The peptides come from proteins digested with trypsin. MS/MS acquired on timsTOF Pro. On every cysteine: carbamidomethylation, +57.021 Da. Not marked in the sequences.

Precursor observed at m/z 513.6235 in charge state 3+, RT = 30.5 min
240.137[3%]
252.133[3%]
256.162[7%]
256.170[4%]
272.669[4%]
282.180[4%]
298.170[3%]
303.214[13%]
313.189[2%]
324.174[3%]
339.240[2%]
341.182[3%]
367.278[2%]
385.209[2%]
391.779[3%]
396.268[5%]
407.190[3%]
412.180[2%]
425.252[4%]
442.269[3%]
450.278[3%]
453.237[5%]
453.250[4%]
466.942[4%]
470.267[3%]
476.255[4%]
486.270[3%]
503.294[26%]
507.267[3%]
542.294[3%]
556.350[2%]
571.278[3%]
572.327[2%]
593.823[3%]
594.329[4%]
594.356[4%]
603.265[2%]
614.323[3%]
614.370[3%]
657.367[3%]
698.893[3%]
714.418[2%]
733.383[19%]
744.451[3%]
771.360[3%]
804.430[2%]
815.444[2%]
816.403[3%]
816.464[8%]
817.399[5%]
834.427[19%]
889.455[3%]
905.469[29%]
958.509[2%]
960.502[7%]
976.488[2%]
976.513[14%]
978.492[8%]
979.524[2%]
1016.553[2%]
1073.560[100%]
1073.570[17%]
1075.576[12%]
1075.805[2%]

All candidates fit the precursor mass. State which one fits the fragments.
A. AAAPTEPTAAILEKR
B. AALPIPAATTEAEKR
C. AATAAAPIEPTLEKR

AALPIPAATTEAEKR, labeled B. Matched ions (b and y): 2 for A, 11 for B and 2 for C.

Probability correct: 99%
Ions assigned:
1073.56	y10
905.47	y8
503.29	y4
733.38	y6
834.43	y7
976.51	y9
303.21	y2
256.16	b3
453.24	y8++
817.40	y7-NH3
282.18	int(ALP)
698.89	y13++
341.18	int(PAAT)
593.82	y11++
486.27	y4-NH3
240.14	int(PAA)
614.32	y5-H2O